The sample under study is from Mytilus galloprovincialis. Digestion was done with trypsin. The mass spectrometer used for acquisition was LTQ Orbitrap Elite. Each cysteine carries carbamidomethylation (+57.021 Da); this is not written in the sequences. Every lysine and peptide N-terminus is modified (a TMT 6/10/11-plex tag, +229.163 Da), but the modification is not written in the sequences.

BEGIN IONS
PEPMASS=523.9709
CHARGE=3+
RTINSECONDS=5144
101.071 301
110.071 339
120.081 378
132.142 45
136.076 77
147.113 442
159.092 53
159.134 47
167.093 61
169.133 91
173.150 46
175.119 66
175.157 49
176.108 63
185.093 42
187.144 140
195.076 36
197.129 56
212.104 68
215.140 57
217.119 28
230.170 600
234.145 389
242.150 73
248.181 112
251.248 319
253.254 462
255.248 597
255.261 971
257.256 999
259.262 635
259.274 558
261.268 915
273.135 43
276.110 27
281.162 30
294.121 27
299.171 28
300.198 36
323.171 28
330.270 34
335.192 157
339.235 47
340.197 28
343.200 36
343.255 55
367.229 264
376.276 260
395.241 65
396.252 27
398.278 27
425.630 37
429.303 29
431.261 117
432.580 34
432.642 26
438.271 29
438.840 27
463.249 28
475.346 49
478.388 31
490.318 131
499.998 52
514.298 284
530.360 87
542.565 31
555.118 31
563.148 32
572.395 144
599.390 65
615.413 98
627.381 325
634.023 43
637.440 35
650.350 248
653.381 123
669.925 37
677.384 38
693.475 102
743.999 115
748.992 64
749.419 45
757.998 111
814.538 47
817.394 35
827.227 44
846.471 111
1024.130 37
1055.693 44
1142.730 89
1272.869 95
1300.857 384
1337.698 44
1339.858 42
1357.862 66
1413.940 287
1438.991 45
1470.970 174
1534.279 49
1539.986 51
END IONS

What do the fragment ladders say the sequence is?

Converting the precursor at m/z 523.9709 (3+) to neutral mass gives 1568.891 Da.

y ladder as read from the C-terminus, with water plus a proton (19.018) as the base:
y1 376.276: +357.258 = K(+229.16)
y2 490.318: +114.042 = N
y3 650.350: +160.032 = C(+57.02)
y4 749.419: +99.069 = V
y5 846.471: +97.052 = P
Between the last y ion and the whole peptide (MH+): 723.43 = a gap of unknown composition

b-ion ladder, read starting at the N-terminus, from a single proton (1.007):
b1 367.229: +366.222 = H with the terminal +229.16
b2 514.298: +147.069 = F
b3 627.381: +113.083 = L/I

Joining the ladders at b 627.381 and y 846.471: 97.05 = P

The matching peptide is HFLPPVCNK; 1568.890 Da is its calculated mass. The ladders do not distinguish L from I.

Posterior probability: 99%
Peak assignments: H immonium at 110.071, F immonium at 120.081, whole tag at 230.170, a1 at 339.235, b1 at 367.229, y1 at 376.276, y2 at 490.318, b2 at 514.298, a3 at 599.390, b3 at 627.381, y3 at 650.350, y4 at 749.419, y5 at 846.471